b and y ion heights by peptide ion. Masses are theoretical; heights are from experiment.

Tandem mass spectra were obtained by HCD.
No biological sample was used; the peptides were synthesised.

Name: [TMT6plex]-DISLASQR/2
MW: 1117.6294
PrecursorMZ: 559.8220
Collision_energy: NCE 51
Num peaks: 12
175.1190 69 y1
303.1775 8 y2
345.1971 100 b1
390.2096 8 y3
458.2812 43 b2
461.2467 7 y4
545.3132 93 b3
574.3307 4 y5
658.3973 25 b4
661.3628 6 y6
729.4344 8 b5
774.4468 14 y7

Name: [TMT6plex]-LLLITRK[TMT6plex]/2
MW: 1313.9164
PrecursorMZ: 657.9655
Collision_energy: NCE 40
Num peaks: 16
343.2543 100 b1
373.7579 4 y4++
376.2757 81 y1
430.3000 6 y5++
456.3383 74 b2
470.3313 7 b6++
486.8420 9 y6++
532.3768 5 y2
569.4224 75 b3
633.4245 12 y3
682.5065 38 b4
746.5086 17 y4
783.5541 17 b5
859.5927 31 y5
939.6553 15 b6
972.6767 57 y6

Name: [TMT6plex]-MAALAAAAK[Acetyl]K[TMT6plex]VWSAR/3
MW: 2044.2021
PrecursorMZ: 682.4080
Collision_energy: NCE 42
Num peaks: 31
175.1190 100 y1
246.1561 15 y2
361.2107 69 b1
432.2478 87 b2
488.3005 7 y6++
503.2849 100 b3
519.2674 38 y4
573.3533 13 y7++
608.8718 9 y8++
616.3690 97 b4
618.3358 26 y5
644.3904 10 y9++
679.9089 9 y10++
687.4061 80 b5
714.4441 34 b10++
715.4275 30 y11++
758.4432 50 b6
763.9783 15 b11++
771.9695 13 y12++
807.4881 7 y13++
829.4803 33 b7
843.0067 25 y14++
900.5175 17 b8
936.0525 13 b14++
975.5937 16 y6
1070.6229 8 b9
1145.6992 13 y7
1216.7363 17 y8
1287.7734 21 y9
1358.8105 14 y10
1429.8477 18 y11

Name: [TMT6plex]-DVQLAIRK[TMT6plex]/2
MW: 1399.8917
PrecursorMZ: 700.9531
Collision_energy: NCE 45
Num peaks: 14
345.1971 100 b1
376.2757 98 y1
444.2656 37 b2
528.8582 12 y7++
532.3768 6 y2
572.3242 84 b3
685.4082 50 b4
716.4980 8 y4
756.4453 51 b5
829.5821 7 y5
869.5294 17 b6
957.6407 10 y6
1025.6305 5 b7
1056.7091 39 y7

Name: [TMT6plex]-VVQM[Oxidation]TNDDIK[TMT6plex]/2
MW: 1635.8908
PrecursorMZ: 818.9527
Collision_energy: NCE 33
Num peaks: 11
329.2386 84 b1
376.2757 53 y1
428.3070 53 b2
489.3598 100 y2
556.3656 32 b3
604.3867 42 y3
719.4137 5 y4
833.4566 16 y5
934.5043 11 y6
1033.5186 5 b7
1148.5455 11 b8

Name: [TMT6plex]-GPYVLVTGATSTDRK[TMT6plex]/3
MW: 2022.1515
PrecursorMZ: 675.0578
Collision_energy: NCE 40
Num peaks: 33
266.6920 43 y2++
287.1917 35 b1
324.2055 2 y3++
374.7294 2 y4++
376.2757 45 y1
384.2444 3 b2
418.2454 3 y5++
468.7692 4 y6++
532.3768 24 y2
532.7985 8 y8++
547.3077 48 b3
583.3223 12 y9++
632.8566 9 y10++
646.3762 100 b4
689.3986 12 y11++
738.9328 9 y12++
759.4603 65 b5
820.4645 3 y13++
824.4488 3 b14++
835.4835 5 y5
858.5287 20 b6
868.9908 7 y14++
936.5312 7 y6
959.5764 7 b7
1007.5683 6 y7
1016.5978 6 b8
1064.5897 26 y8
1087.6349 5 b9
1165.6375 45 y9
1264.7058 29 y10
1377.7899 26 y11
1476.8583 6 y12
1491.7892 5 b13

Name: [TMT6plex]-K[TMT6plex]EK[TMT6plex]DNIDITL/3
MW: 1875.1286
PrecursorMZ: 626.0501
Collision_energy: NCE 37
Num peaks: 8
132.1019 9 y1
233.1496 24 y2
594.8814 18 b4++
651.9029 15 b5++
688.3876 15 y6
708.4449 6 b6++
765.9584 100 b7++
822.5004 9 b8++